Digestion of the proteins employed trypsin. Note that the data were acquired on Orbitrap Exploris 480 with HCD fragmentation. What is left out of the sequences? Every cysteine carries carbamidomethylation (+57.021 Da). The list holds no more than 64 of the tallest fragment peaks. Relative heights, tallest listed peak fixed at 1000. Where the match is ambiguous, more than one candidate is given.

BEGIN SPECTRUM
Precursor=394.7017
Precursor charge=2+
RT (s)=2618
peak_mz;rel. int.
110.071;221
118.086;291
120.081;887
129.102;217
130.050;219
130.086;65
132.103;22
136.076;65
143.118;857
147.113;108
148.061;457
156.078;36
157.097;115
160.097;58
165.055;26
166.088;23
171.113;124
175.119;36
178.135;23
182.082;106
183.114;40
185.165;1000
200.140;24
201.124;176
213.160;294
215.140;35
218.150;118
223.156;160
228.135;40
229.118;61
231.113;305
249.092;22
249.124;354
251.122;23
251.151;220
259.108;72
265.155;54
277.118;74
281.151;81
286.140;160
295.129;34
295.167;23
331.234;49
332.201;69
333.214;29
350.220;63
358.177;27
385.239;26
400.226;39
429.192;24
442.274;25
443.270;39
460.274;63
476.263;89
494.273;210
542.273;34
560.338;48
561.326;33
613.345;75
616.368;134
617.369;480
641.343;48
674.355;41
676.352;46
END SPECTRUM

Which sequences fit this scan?
HLVSGFE (prob. 85%); or something else (prob. 15%)

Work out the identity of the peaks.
[(110.071, "imm(H)"), (120.081, "imm(F)"), (130.050, "y1-H2O"), (148.061, "y1"), (223.156, "a2"), (251.151, "b2"), (277.118, "y2-H2O"), (295.129, "y2"), (350.220, "b3"), (476.263, "b5-H2O"), (494.273, "b5"), (613.345, "a6"), (641.343, "b6")]

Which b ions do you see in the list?
b2, b3, b5 and b6.

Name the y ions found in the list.
y1 and y2.

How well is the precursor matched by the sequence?
The error is +3.0 ppm relative to the theoretical m/z of 394.7005.